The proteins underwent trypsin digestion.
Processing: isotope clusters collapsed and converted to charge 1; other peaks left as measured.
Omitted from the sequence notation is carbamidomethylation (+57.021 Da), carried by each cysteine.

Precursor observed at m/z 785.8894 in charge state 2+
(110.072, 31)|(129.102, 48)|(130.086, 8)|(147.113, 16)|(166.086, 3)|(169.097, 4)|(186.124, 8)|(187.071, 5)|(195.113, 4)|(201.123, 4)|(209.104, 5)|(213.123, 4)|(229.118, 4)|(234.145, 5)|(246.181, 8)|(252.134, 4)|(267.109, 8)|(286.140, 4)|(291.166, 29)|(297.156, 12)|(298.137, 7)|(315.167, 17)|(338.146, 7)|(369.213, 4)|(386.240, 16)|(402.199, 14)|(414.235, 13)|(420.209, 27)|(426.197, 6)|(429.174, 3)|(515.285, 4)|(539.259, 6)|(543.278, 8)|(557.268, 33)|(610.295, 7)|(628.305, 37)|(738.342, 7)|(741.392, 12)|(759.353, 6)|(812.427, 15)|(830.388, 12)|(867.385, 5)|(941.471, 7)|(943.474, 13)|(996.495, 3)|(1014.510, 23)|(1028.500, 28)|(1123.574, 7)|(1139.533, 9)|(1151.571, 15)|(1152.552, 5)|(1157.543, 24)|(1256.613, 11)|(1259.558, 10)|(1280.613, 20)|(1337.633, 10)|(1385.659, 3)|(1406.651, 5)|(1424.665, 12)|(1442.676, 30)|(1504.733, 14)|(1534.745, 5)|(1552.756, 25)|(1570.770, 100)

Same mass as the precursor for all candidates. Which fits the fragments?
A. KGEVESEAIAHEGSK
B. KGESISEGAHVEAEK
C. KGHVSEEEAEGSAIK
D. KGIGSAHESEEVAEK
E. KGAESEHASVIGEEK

KGEVESEAIAHEGSK, option A.

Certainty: 99%
Assigned peaks:
immonium H: 110.07
y1-H2O: 129.10
y1-NH3: 130.09
y1: 147.11
b2-NH3: 169.10
b2: 186.12
internal-GE: 187.07
internal-EV-CO: 201.12
internal-AH: 209.10
internal-EV: 229.12
y2: 234.15
internal-HE: 267.11
internal-GEV: 286.14
y3: 291.17
b3-H2O: 297.16
b3-NH3: 298.14
b3: 315.17
internal-AHE: 338.15
a4: 386.24
y4-H2O: 402.20
b4: 414.24
y4: 420.21
a5: 515.29
y5-H2O: 539.26
b5: 543.28
y5: 557.27
y6-H2O: 610.30
y6: 628.31
y7: 741.39
b7: 759.35
y8: 812.43
b8: 830.39
y9: 941.47
b9: 943.47
b10-H2O: 996.50
b10: 1014.51
y10: 1028.50
a11: 1123.57
y11-H2O: 1139.53
b11: 1151.57
y11: 1157.54
y12: 1256.61
b12: 1280.61
b13: 1337.63
y13: 1385.66
b14-H2O: 1406.65
b14: 1424.67
y14: 1442.68
prec: 1570.77